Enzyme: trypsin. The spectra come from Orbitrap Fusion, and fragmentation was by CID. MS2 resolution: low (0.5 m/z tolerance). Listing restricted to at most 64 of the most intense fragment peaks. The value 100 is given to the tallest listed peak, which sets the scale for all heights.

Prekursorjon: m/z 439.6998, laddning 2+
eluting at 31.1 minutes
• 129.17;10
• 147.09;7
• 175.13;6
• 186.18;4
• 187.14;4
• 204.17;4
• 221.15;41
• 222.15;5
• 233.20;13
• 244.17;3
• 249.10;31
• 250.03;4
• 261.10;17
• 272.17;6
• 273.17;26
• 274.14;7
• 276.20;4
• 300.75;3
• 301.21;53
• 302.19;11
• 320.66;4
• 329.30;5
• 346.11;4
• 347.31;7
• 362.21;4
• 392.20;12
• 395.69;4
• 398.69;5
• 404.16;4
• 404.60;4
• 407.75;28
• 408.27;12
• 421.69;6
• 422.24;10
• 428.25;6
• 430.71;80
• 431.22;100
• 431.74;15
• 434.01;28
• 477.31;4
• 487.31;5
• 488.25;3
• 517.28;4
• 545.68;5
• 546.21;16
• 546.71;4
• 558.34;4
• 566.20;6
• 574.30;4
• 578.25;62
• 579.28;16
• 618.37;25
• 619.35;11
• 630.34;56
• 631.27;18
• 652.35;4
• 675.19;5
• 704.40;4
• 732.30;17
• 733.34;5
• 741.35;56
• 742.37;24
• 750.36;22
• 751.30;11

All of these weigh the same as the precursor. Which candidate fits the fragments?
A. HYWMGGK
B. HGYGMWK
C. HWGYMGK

Choice A, HYWMGGK.

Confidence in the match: 0.99
Identified fragments: y(1) (147.09); y(2) (204.17); y(3) (261.10); y(4) (392.20); y(5) (578.25); y(6) (741.35); b(2) (301.21); b(3) (487.31); b(4) (618.37); b(5) (675.19); b(6) (732.30); y(1)-H2O (129.17); y(2)-H2O (186.18); y(2)-NH3 (187.14); y(3)-NH3 (244.17); a(2) (273.17); parent-H2O++ (430.71); y(5) iso1 (579.28); b(4) iso1 (619.35); b(6) iso1 (733.34); y(6) iso1 (742.37)